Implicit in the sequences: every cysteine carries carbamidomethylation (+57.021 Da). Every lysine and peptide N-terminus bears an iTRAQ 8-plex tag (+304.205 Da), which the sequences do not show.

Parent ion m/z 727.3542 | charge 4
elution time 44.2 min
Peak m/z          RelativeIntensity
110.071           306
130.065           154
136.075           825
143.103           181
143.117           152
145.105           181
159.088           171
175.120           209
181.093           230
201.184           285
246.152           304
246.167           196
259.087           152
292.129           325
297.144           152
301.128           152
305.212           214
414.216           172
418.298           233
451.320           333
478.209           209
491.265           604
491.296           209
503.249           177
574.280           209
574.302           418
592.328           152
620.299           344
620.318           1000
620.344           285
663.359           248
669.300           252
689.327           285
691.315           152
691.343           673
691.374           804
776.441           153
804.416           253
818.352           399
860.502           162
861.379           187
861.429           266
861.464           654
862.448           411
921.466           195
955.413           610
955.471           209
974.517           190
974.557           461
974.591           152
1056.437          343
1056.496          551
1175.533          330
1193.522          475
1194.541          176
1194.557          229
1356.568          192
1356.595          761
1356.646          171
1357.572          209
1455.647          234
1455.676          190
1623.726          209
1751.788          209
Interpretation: GEEALGLYQWVYHTHEDAQEAR (0.99)
Modifications: only the fixed ones; Calculated monoisotopic mass: 2905.3938 Da; Error: -2.1 ppm; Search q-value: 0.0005; Source protein: Phosphatidylinositol-3,4,5-trisphosphate dependent Rac exchange factor 1 (PREX1, A0ABI7ZDR8); Species: Felis catus; Neutral mass: 2905.388 Da
Peak identities: 110.071 -> imm. H | 136.075 -> imm. Y | 159.088 -> imm. W | 175.120 -> y1 | 246.152 -> y2 | 292.129 -> YQ internal | 301.128 -> YH internal | 305.212 -> tag ion | 478.209 -> y8^2 | 491.265 -> b2 | 503.249 -> y4 | 574.302 -> y5 | 592.328 -> a3 | 620.318 -> b3 | 663.359 -> a4 | 689.327 -> y6 | 691.343 -> b4 | 818.352 -> y7 | 861.464 -> b6 | 955.413 -> y8 | 974.557 -> b7 | 1175.533 -> y10-H2O | 1193.522 -> y10 | 1356.595 -> y11 | 1455.647 -> y12 | 1623.726 -> y13-H2O | 1751.788 -> y14-H2O

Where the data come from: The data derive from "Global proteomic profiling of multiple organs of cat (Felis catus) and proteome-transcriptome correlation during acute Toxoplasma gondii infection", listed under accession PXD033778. The sample was sourced from Felis catus. Enzyme used for proteolysis: trypsin. Instrument used: TripleTOF 5600.